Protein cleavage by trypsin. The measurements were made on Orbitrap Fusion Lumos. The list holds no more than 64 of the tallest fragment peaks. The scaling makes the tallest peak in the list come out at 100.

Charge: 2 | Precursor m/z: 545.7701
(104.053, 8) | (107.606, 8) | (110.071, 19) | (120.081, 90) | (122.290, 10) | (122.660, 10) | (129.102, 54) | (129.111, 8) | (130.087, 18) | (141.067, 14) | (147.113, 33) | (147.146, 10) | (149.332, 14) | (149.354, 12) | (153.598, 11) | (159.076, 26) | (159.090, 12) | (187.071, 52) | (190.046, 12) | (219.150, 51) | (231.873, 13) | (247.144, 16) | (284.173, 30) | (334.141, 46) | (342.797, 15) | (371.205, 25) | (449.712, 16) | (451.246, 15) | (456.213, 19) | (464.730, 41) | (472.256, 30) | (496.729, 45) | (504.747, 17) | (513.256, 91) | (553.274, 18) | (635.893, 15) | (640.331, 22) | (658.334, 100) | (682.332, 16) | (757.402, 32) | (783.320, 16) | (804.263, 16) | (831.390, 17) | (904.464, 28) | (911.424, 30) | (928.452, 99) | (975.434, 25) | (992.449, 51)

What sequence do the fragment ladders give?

With m/z 545.7701 and charge 2+, the precursor has a neutral mass of 1089.526 Da.

y series read C-terminus first; origin at water plus a proton (19.018):
y1 147.113: +128.095 = K
y2 284.173: +137.060 = H
y3 371.205: +87.032 = S
y4 472.256: +101.051 = T
y5 658.334: +186.078 = W
y6 757.402: +99.068 = V
y7 904.464: +147.062 = F
Last y ion to whole peptide (MH+): 186.07 = maybe W, or A + D, or E + G; order not shown

b series, read from the N-terminus, beginning at a proton (1.007):
b ion 187.071: +186.064 = maybe W, or A + D, or E + G; order not shown
b ion 334.141: +147.070 = F

Sequence with mass gaps: {186.064}FVWTSHK.

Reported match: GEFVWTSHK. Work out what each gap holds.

GE accounts for the 186.064 gap (calc. 186.064).
Peptide mass: 1089.524 Da (calculated).

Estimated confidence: secure, 99%
Peaks accounted for: y5 at 658.334, F immonium at 120.081, y1-H2O at 129.102, b2 at 187.071, internal FV-CO at 219.150, b3 at 334.141, y1 at 147.113, y6 at 757.402, y2 at 284.173, y4 at 472.256, y7 at 904.464, a2 at 159.076, y3 at 371.205, H immonium at 110.071, y1-NH3 at 130.087, internal FV at 247.144, W immonium at 159.090